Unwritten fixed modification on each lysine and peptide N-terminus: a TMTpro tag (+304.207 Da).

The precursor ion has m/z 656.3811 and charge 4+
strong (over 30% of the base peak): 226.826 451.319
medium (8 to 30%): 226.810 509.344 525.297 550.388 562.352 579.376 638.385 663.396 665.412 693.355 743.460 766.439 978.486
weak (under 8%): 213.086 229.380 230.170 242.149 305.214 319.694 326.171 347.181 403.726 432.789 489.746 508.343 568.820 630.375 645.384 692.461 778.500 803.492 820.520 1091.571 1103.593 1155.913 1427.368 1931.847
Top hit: GYLQIQELEPDLVQIQK
Probability correct: 0.90
Modifications: only the fixed ones | Monoisotopic mass: 2621.4925 Da | Precursor mass error: +1.0 ppm | Intensity explained: 33% | Bond coverage: 7 of 16 | Protein: Flavodoxin-like fold domain-containing protein (Bd3715, Q6MH45) | Organism: Bdellovibrio bacteriovorus | Neutral mass: 2621.495 Da | Order not fixed by the main ion series: G1-Y2, I5-V13
Explained peaks: 451.319 [y1+] | 579.376 [y2+] | 692.461 [y3+] | 820.520 [y4+] | 525.297 [b2+] | 638.385 [b3+] | 766.439 [b4+] | 562.352 [y2-NH3+] | 803.492 [y4-NH3+] | 326.171 [internal-PDL] | 305.214 [cleaved tag]
Probable second peptide in the scan: MAEGIDGLVLDVK, 3+, precursor 656.72. Ions: 550.388 [y2+] | 665.412 [y3+] | 693.355 [b4+] | 778.500 [y4+] | 978.486 [b7+] | 1091.571 [b8+]

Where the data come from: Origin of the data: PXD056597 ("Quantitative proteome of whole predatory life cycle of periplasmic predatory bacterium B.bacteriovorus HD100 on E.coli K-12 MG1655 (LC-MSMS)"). The sample comes from Bdellovibrio bacteriovorus HD100. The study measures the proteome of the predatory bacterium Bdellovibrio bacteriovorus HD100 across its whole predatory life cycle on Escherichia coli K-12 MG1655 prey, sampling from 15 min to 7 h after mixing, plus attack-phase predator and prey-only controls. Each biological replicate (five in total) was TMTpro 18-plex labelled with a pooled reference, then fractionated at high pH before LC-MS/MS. The peptides result from digestion with trypsin. MS/MS acquired on Orbitrap Fusion Lumos.